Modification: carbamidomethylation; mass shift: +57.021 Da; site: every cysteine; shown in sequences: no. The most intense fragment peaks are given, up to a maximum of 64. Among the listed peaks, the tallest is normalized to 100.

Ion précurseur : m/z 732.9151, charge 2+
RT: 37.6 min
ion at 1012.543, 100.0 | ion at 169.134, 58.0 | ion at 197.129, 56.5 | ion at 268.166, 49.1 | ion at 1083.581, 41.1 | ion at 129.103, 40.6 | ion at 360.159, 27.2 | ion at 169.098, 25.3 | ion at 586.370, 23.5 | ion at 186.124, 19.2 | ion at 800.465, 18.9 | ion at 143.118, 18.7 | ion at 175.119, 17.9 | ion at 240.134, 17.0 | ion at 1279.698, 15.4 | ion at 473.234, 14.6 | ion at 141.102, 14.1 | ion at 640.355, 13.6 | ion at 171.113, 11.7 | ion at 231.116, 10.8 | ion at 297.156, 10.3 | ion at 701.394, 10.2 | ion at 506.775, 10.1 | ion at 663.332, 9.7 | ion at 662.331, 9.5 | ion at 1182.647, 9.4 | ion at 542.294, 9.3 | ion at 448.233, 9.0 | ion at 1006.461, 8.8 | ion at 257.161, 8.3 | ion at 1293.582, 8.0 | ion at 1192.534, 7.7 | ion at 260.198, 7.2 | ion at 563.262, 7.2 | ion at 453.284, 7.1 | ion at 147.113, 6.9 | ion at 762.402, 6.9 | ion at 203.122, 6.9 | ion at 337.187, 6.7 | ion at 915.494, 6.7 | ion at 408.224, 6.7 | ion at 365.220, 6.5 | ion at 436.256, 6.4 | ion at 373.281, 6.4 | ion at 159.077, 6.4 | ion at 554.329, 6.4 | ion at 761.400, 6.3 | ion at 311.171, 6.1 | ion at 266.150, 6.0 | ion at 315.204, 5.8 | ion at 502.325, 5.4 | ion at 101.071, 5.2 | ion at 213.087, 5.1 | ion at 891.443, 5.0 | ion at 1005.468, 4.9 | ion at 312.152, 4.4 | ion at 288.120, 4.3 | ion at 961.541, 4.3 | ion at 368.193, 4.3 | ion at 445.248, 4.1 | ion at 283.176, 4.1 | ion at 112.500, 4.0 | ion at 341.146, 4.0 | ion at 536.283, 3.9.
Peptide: GKPVAPDVDLGAVAR (confident)
Intensity explained: 45% | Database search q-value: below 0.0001 | From protein: ATP-dependent zinc metalloprotease FtsH (ftsH, A0ABY6I9C2) | Observed mass: 1463.816 Da | Order not shown by the fragments: G1-K2, L10-A14
Assigned peaks: 169.098: b2-NH3; 175.119: y1; 186.124: b2; 266.150: b3-NH3; 268.166: internal PVA; 283.176: b3; 365.220: b4-NH3; 436.256: b5-NH3; 453.284: b5; 506.775: y10++; 542.294: y11++; 586.370: y6; 640.355: y13++; 701.394: y7; 800.465: y8; 915.494: y9; 1012.543: y10; 1083.581: y11; 1182.647: y12; 1279.698: y13
Likely also present: AVTGEDEVVDLCR (2+), giving 171.113: b2; 448.233: y3; 563.262: y4; 662.331: y5; 761.400: y6; 1005.468: y8

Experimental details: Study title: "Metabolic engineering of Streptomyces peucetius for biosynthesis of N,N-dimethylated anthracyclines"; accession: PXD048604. Sample: Streptomyces peucetius subsp. caesius. Digestion was done with trypsin. Note that the data were acquired on Q Exactive HF with HCD fragmentation.